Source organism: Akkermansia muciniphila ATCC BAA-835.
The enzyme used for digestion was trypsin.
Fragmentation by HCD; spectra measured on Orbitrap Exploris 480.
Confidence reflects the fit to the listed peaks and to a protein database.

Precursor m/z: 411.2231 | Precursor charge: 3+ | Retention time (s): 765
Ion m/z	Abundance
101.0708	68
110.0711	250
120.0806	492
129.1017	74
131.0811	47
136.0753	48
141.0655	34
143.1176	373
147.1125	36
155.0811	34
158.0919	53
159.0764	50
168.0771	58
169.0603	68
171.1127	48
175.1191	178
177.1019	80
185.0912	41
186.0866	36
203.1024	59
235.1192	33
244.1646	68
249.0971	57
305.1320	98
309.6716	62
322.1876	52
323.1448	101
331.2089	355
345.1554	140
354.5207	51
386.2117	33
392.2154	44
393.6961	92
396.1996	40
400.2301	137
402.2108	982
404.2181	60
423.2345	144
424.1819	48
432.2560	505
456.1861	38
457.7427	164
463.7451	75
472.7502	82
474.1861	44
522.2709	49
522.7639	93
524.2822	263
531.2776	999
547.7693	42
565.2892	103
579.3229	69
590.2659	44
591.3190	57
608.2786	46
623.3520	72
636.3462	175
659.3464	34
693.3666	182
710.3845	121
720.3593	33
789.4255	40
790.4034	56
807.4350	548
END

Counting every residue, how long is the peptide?
Peptide length = 10 residues.

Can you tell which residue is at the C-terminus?
Arginine, i.e. R.

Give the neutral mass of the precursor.
That works out to 1230.647 Da: (m/z − 1.00728) × 3.

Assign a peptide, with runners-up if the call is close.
{"GLFDRKENPR": 0.99}

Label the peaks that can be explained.
immonium F = 120.0806, a2 = 143.1176, y1-NH3 = 158.0919, b2 = 171.1127, y1 = 175.1191, y8+++ = 354.5207, y3 = 386.2117, y9+++ = 392.2154, y6++ = 400.2301, y7++ = 457.7427, y8-H2O++ = 522.2709, y8-NH3++ = 522.7639, y8++ = 531.2776
Probably mixed in: QGGFTGVR [z=2] - b2 = 186.0866, y3 = 331.2089, y4 = 432.2560, y5 = 579.3229, y6 = 636.3462, y7 = 693.3666